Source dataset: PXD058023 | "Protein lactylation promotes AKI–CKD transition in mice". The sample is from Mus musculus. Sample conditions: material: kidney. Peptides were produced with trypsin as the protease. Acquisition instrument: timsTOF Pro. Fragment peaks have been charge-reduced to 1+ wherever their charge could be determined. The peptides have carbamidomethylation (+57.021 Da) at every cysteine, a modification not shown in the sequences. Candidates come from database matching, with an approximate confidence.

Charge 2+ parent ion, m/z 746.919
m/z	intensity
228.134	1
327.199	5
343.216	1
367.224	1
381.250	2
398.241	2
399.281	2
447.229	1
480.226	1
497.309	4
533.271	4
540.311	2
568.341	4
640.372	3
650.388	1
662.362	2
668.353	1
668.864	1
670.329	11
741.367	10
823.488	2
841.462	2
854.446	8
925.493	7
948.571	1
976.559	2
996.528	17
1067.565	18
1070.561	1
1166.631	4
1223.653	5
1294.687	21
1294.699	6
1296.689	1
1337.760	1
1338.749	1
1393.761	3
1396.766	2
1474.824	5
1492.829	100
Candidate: VVAGVAAALAHK[+86.0368]YH (confidence 0.90)
Modified residues: hydroxyisobutyrylation on K12
Theoretical neutral mass: 1491.8198 Da
Bond coverage: 12 of 13
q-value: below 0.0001
Neutral mass: 1491.823 Da
Fragment matches: {"y3": 533.271, "y4": 670.329, "y5": 741.367, "y6": 854.446, "y7": 925.493, "y8": 996.528, "y9": 1067.565, "y10": 1166.631, "y11": 1223.653, "y12": 1294.687, "y13": 1393.761, "b4": 327.199, "b6": 497.309, "b7": 568.341, "b13": 1337.760, "precursor": 1492.829, "internal VAG": 228.134}